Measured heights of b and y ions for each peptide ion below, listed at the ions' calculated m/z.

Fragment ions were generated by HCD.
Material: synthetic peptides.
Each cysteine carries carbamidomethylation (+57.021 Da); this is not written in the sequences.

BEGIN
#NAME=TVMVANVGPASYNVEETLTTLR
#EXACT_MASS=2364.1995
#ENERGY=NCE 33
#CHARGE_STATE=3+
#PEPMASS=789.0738
m/z (Th)	RA	Annotation
1338.690	121	y11+
1175.627	303	y10+
1061.584	370	y9+
962.515	999	y8+
833.473	563	y7+
704.430	411	y6+
616.312	100	b6+
603.382	209	y5+
588.317	137	y10++
490.298	309	y4+
389.251	107	y3+
332.164	348	b3+
288.203	185	y2+
201.123	772	b2+
175.119	923	y1+
END

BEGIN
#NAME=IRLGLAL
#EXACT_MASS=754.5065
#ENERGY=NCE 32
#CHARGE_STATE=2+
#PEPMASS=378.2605
m/z (Th)	RA	Annotation
642.430	70	y6+
624.419	769	b6+
553.382	999	b5+
440.298	300	b4+
270.192	150	b2+
203.139	310	y2+
132.102	949	y1+
END

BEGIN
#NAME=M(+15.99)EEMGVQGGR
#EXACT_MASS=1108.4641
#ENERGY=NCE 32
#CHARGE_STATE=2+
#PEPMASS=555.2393
m/z (Th)	RA	Annotation
962.436	150	y9+
833.393	859	y8+
704.351	999	y7+
573.310	969	y6+
516.289	160	y5+
417.220	470	y4+
406.128	569	b3+
289.162	370	y3+
277.085	450	b2+
175.119	310	y1+
END

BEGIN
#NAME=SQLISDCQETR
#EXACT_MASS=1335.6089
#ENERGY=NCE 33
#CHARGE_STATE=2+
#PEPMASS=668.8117
m/z (Th)	RA	Annotation
1121.526	410	y9+
1008.441	569	y8+
895.357	999	y7+
808.325	140	y6+
693.298	250	y5+
533.268	30	y4+
442.266	20	b4+
405.209	30	y3+
329.182	450	b3+
276.167	100	y2+
216.098	989	b2+
175.119	50	y1+
END

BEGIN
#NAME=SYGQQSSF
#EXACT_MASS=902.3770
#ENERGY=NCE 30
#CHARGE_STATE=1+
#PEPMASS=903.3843
m/z (Th)	RA	Annotation
653.289	110	y6+
651.273	230	b6+
564.241	430	b5+
468.209	350	y4+
436.183	619	b4+
308.124	210	b3+
253.118	220	y2+
251.103	999	b2+
166.086	190	y1+
END

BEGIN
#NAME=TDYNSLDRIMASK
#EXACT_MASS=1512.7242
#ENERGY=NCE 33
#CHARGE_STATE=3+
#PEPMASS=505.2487
m/z (Th)	RA	Annotation
1134.594	80	y10+
1020.551	160	y9+
933.519	70	y8+
820.435	100	y7+
706.846	450	y12++
705.408	80	y6+
649.332	999	y11++
567.800	639	y10++
549.307	30	y5+
510.779	410	y9++
467.263	90	y8++
436.222	110	y4+
410.721	50	y7++
380.145	30	b3+
353.207	60	y6++
305.182	260	y3+
234.145	480	y2+
217.082	699	b2+
147.113	360	y1+
END

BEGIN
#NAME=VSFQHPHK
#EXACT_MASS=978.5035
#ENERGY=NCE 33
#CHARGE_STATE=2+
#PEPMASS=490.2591
m/z (Th)	RA	Annotation
880.442	639	y7+
793.410	599	y6+
646.342	320	y5+
599.294	310	b5+
518.283	210	y4+
440.725	859	y7++
397.209	450	y6++
381.224	999	y3+
284.172	230	y2+
187.108	320	b2+
END

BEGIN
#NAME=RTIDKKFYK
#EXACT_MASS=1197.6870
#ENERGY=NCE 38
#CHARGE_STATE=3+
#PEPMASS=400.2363
m/z (Th)	RA	Annotation
742.457	70	b6+
713.434	10	y5+
614.362	170	b5+
585.340	130	y4+
486.267	999	b4+
457.245	240	y3+
445.266	80	b7++
371.732	70	b6++
371.240	200	b3+
357.221	20	y5++
310.176	380	y2+
258.156	250	b2+
147.113	360	y1+
END

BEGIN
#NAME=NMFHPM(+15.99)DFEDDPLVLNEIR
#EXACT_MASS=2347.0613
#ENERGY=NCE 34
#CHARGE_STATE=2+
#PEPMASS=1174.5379
m/z (Th)	RA	Annotation
1818.858	70	y15+
1574.770	298	y13+
1459.743	139	y12+
1395.498	58	b11+
1312.674	64	y11+
1183.632	61	y10+
1068.605	196	y9+
953.578	999	y8+
909.933	45	y15++
743.441	52	y6+
644.373	112	y5+
627.271	47	b5+
531.289	58	y4+
530.218	264	b4+
393.159	228	b3+
288.203	111	y2+
246.091	240	b2+
175.119	256	y1+
END

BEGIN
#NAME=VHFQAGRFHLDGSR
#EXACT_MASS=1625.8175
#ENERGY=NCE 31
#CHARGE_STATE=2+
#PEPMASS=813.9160
m/z (Th)	RA	Annotation
1452.713	20	b13+
1308.660	629	b11+
1193.633	20	b10+
1080.549	30	b9+
943.490	20	b8+
831.411	50	y7+
796.421	140	b7+
764.382	30	y13++
726.860	30	b13++
695.852	50	y12++
684.342	30	y6+
683.344	10	b12++
654.833	30	b11++
622.318	30	y11++
597.320	20	b10++
583.299	30	b5+
547.283	30	y5+
540.778	20	b9++
512.262	30	b4+
434.199	40	y4+
384.203	100	b3+
319.172	999	y3+
237.135	220	b2+
175.119	130	y1+
END

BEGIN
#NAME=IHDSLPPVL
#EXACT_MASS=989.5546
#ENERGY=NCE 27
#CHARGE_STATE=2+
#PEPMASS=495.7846
m/z (Th)	RA	Annotation
859.467	150	b8+
760.399	10	b7+
663.346	450	b6+
566.293	999	b5+
453.209	70	b4+
430.237	10	b8++
425.276	270	y4+
380.703	150	b7++
366.177	30	b3+
332.177	949	b6++
328.223	100	y3+
283.650	30	b5++
251.150	50	b2+
231.170	30	y2+
132.102	310	y1+
END

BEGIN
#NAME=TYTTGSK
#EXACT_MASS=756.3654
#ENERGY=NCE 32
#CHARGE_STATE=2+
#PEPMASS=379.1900
m/z (Th)	RA	Annotation
656.325	190	y6+
493.262	999	y5+
392.214	380	y4+
291.166	500	y3+
265.118	130	b2+
234.145	230	y2+
147.113	210	y1+
END

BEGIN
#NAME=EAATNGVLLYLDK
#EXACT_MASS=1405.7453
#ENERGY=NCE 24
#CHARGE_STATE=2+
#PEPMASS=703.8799
m/z (Th)	RA	Annotation
1206.673	350	y11+
1145.620	20	b11+
1135.636	529	y10+
1034.588	769	y9+
1032.536	30	b10+
920.545	869	y8+
869.473	40	b9+
863.524	220	y7+
764.455	999	y6+
756.389	30	b8+
651.371	450	y5+
643.305	60	b7+
639.359	30	y12++
603.840	140	y11++
568.322	100	y10++
544.236	30	b6+
538.287	709	y4+
517.798	30	y9++
487.215	40	b5+
375.224	380	y3+
373.172	110	b4+
272.124	240	b3+
262.140	300	y2+
201.087	360	b2+
147.113	100	y1+
END